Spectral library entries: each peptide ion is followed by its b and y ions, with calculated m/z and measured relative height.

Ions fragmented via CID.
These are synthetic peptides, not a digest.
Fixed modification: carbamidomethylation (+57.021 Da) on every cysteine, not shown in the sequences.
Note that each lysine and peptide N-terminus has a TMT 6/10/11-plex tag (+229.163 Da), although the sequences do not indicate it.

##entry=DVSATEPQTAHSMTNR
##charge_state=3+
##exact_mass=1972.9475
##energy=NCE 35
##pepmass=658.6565
| m/z | Height | Annotation |
| ---: | ---: | ---: |
| 345.197 | 4 | b1 |
| 373.174 | 10 | y6 2+ |
| 390.210 | 3 | y3 |
| 408.693 | 3 | y7 2+ |
| 444.266 | 5 | b2 |
| 459.217 | 3 | y8 2+ |
| 521.250 | 11 | y4 |
| 523.246 | 3 | y9 2+ |
| 531.298 | 7 | b3 |
| 571.772 | 49 | y10 2+ |
| 602.335 | 14 | b4 |
| 608.282 | 32 | y5 |
| 636.294 | 3 | y11 2+ |
| 683.844 | 9 | b11 2+ |
| 686.817 | 7 | y12 2+ |
| 703.382 | 15 | b5 |
| 722.336 | 2 | y13 2+ |
| 727.360 | 13 | b12 2+ |
| 745.341 | 41 | y6 |
| 765.852 | 2 | y14 2+ |
| 792.880 | 1 | b13 2+ |
| 815.386 | 8 | y15 2+ |
| 816.378 | 22 | y7 |
| 832.425 | 100 | b6 |
| 843.404 | 2 | b14 2+ |
| 900.425 | 9 | b15 2+ |
| 917.426 | 23 | y8 |
| 929.478 | 1 | b7 |
| 1045.484 | 3 | y9 |
| 1057.536 | 4 | b8 |
| 1142.537 | 9 | y10 |
| 1158.584 | 2 | b9 |
| 1229.621 | 5 | b10 |
//

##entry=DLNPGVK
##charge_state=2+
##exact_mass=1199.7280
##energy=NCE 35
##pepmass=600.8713
| m/z | Height | Annotation |
| ---: | ---: | ---: |
| 315.213 | 1 | y4 2+ |
| 345.197 | 37 | b1 |
| 376.276 | 36 | y1 |
| 458.281 | 24 | b2 |
| 475.344 | 10 | y2 |
| 532.366 | 8 | y3 |
| 572.324 | 91 | b3 |
| 629.418 | 100 | y4 |
| 669.377 | 4 | b4 |
| 726.398 | 12 | b5 |
| 743.461 | 30 | y5 |
| 825.467 | 20 | b6 |
| 856.545 | 21 | y6 |
//

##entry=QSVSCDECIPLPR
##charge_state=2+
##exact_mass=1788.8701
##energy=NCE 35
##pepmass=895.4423
| m/z | Height | Annotation |
| ---: | ---: | ---: |
| 272.172 | 8 | y2 |
| 358.229 | 28 | b1 |
| 378.215 | 1 | y6 2+ |
| 385.256 | 2 | y3 |
| 445.261 | 37 | b2 |
| 482.309 | 47 | y4 |
| 500.250 | 2 | y8 2+ |
| 544.329 | 38 | b3 |
| 580.265 | 2 | y9 2+ |
| 595.393 | 9 | y5 |
| 631.361 | 21 | b4 |
| 673.316 | 2 | y11 2+ |
| 716.832 | 11 | y12 2+ |
| 755.423 | 47 | y6 |
| 791.392 | 12 | b5 |
| 884.466 | 100 | y7 |
| 906.419 | 89 | b6 |
| 999.493 | 13 | y8 |
| 1035.461 | 28 | b7 |
| 1159.523 | 18 | y9 |
| 1195.492 | 37 | b8 |
| 1246.555 | 58 | y10 |
| 1308.576 | 48 | b9 |
| 1345.624 | 18 | y11 |
| 1405.629 | 3 | b10 |
| 1432.656 | 51 | y12 |
| 1518.713 | 17 | b11 |
| 1615.766 | 8 | b12 |
//

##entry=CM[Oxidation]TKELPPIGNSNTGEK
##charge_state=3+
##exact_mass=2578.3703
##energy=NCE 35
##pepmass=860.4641
| m/z | Height | Annotation |
| ---: | ---: | ---: |
| 376.276 | 9 | y1 |
| 390.201 | 2 | b1 |
| 489.756 | 2 | y7 2+ |
| 498.275 | 2 | b4 2+ |
| 505.318 | 2 | y2 |
| 537.236 | 1 | b2 |
| 562.340 | 26 | y3 |
| 574.809 | 2 | y9 2+ |
| 619.338 | 56 | b6 2+ |
| 623.335 | 3 | y10 2+ |
| 663.387 | 15 | y4 |
| 667.864 | 7 | b7 2+ |
| 671.862 | 100 | y11 2+ |
| 716.391 | 4 | b8 2+ |
| 728.404 | 3 | y12 2+ |
| 772.933 | 16 | b9 2+ |
| 777.430 | 9 | y5 |
| 801.443 | 5 | b10 2+ |
| 864.462 | 2 | y6 |
| 901.981 | 4 | b12 2+ |
| 959.002 | 3 | b13 2+ |
| 971.554 | 5 | y14 2+ |
| 978.505 | 7 | y7 |
| 1009.526 | 2 | b14 2+ |
| 1022.078 | 2 | y15 2+ |
| 1035.527 | 23 | y8 |
| 1038.037 | 4 | b15 2+ |
| 1095.596 | 2 | y16 2+ |
| 1102.558 | 6 | b16 2+ |
| 1124.584 | 5 | b5 |
| 1148.611 | 5 | y9 |
| 1237.668 | 24 | b6 |
| 1245.664 | 14 | y10 |
| 1342.716 | 37 | y11 |
| 1455.800 | 3 | y12 |
| 1544.858 | 1 | b9 |
//